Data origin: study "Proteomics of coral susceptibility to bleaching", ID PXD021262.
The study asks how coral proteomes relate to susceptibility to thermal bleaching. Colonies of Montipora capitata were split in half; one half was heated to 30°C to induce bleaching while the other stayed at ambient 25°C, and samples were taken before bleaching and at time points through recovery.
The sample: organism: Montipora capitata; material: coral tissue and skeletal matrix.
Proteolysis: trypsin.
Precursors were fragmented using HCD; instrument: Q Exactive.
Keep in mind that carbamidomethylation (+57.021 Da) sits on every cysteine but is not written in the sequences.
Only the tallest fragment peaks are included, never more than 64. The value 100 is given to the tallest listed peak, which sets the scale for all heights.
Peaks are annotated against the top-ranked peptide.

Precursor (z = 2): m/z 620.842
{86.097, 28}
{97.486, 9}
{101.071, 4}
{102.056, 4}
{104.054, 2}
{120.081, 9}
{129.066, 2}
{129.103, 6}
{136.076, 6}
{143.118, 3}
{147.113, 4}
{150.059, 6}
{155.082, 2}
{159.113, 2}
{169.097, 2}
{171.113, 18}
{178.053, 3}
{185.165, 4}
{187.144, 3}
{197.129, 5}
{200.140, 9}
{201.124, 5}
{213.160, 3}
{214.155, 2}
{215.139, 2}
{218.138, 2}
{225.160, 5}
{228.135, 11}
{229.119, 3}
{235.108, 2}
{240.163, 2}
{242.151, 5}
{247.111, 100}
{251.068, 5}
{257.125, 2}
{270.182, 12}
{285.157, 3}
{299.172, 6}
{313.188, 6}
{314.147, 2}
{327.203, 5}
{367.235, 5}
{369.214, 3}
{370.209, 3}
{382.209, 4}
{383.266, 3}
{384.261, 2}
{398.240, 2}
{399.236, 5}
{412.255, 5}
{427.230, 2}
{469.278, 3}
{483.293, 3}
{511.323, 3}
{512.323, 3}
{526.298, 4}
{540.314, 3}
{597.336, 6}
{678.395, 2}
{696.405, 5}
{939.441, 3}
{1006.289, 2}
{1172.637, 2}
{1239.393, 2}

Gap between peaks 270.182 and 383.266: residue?
It works out to 113.084, which fits leucine or isoleucine (L/I) (residue mass 113.084).

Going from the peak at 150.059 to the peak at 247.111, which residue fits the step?
The step is 97.052; proline (P) has residue mass 97.053 and matches it.

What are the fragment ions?
ion	m/z
y1 +M	150.06
y2 +P	247.11
b2 +VA	171.11
b3 +V	270.18
b4 +L	383.27
b6 +GA	511.32
b9 +AGG	696.41
b9-H2O	678.40
a2	143.12
int(GA)	129.07
int(VL-CO)	185.17
int(VL)	213.16
int(GGI)	228.14
int(LGA)	242.15
int(GAAG)	257.13
int(GGIG)	285.16
int(IGQ)	299.17
int(LGAA)	313.19
L/I immonium	86.10
Q immonium	101.07
M immonium	104.05

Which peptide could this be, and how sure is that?
1) VAVLGAAGGIGQPM	99%

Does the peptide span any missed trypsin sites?
No.

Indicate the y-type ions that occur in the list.
y1 and y2.

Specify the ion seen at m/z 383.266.
mz=383.266; ion=b4; description=the first 4 residues (VAVL), charge 1+

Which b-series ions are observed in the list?
b2, b3, b4, b6 and b9.